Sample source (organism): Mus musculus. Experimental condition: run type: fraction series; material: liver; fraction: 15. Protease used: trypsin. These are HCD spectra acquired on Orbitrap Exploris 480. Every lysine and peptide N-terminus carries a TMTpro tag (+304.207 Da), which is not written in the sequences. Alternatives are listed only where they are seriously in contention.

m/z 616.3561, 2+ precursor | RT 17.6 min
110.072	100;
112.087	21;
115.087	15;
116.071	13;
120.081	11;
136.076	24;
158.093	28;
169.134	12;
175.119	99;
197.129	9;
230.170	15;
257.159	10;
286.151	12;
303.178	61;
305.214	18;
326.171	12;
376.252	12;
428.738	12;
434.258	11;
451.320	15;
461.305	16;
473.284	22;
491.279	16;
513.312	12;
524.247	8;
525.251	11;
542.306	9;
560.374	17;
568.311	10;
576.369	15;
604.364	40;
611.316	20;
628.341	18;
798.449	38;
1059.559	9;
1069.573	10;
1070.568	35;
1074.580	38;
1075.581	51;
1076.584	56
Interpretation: EGLPVEQR (99%)
Mass error: +6.8 ppm
Share of listed intensity explained: 43%
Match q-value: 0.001
Source protein: Alpha-ketoglutarate-dependent dioxygenase FTO (Fto, Q8BGW1)
Position in protein: 421-428
Species: Mus musculus
Order not shown by the fragments: P4-E6
Marked peaks: imm. R-NH3 = 112.087; y1-NH3 = 158.093; y1 = 175.119; y2-NH3 = 286.151; y2 = 303.178; tag ion = 305.214; internal PVE = 326.171; b1 = 434.258; b2 = 491.279; a3 = 576.369; b3 = 604.364; y5-NH3 = 611.316; y5 = 628.341; y7 = 798.449